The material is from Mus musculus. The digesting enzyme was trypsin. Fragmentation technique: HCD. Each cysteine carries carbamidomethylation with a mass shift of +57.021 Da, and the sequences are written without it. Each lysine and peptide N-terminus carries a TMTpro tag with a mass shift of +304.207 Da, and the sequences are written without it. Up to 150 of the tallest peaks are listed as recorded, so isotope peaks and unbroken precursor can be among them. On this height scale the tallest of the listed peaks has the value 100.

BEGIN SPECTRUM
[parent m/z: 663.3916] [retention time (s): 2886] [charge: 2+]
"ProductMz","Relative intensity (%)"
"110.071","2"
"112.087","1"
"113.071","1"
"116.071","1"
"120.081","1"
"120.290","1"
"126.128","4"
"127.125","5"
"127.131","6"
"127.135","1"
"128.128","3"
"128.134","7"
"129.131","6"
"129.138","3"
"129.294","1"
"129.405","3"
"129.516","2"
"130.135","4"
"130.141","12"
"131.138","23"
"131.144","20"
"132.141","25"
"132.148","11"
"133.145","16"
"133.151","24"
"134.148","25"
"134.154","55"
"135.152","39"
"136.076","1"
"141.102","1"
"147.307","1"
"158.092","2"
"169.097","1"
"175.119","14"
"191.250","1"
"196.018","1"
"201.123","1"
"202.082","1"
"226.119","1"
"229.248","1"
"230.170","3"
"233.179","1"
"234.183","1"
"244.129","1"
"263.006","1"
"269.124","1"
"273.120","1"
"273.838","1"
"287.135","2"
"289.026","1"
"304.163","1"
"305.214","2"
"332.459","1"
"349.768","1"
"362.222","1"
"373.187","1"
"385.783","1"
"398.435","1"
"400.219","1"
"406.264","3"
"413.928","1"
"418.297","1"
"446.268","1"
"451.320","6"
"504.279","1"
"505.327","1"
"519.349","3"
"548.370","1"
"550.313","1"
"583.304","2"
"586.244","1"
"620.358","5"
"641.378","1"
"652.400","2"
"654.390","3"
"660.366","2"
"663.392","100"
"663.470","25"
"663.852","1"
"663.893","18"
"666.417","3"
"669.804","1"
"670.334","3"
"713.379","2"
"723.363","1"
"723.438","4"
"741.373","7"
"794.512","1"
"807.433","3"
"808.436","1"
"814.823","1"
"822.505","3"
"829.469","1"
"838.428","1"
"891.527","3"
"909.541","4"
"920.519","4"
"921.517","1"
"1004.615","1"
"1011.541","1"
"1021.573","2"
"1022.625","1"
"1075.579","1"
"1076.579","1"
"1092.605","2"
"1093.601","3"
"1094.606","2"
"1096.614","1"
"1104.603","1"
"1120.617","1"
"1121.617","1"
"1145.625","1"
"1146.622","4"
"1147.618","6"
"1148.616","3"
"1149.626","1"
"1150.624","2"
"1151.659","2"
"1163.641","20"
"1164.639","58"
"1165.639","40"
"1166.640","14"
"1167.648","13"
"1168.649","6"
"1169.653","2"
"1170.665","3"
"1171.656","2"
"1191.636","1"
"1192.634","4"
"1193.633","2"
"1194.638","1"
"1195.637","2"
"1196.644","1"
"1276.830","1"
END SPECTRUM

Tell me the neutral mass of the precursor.
1324.769 Da. Working: subtract the proton mass 1.00728 from the m/z, then multiply by 2.

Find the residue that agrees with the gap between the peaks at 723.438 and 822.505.
Peak-to-peak difference 99.067; matches valine (V), residue mass 99.068.

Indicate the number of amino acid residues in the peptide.
Peptide length = 9 residues.

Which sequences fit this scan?
TIFGVSLER (high)

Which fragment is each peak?
175.12 y1 +R, 304.16 y2 +E, 504.28 y4 +SL, 660.37 y6 +GV, 807.43 y7 +F, 920.52 y8 +I, 406.26 b1 +T, 519.35 b2 +I, 666.42 b3 +F, 723.44 b4 +G, 822.51 b5 +V, 909.54 b6 +S, 1022.63 b7 +L, 1151.66 b8 +E, 158.09 y1-17, 287.14 y2-17, 400.22 y3-17, 244.13 y4-17^2+, 891.53 b6-18, 1004.62 b7-18, 794.51 a5, 654.39 p-18^2+, 663.39 p^2+, 112.09 imm R-17, 120.08 imm F, 305.21 whole tag, 126.13 tag reporter, 127.13 tag reporter, 127.13 tag reporter, 127.14 tag reporter, 128.13 tag reporter, 128.13 tag reporter, 129.13 tag reporter, 129.14 tag reporter, 130.14 tag reporter, 130.14 tag reporter, 131.14 tag reporter, 131.14 tag reporter, 132.14 tag reporter, 132.15 tag reporter, 133.15 tag reporter, 133.15 tag reporter, 134.15 tag reporter, 134.15 tag reporter, 135.15 tag reporter, 663.89 p^2+ isotope, 808.44 y7 isotope, 921.52 y8 isotope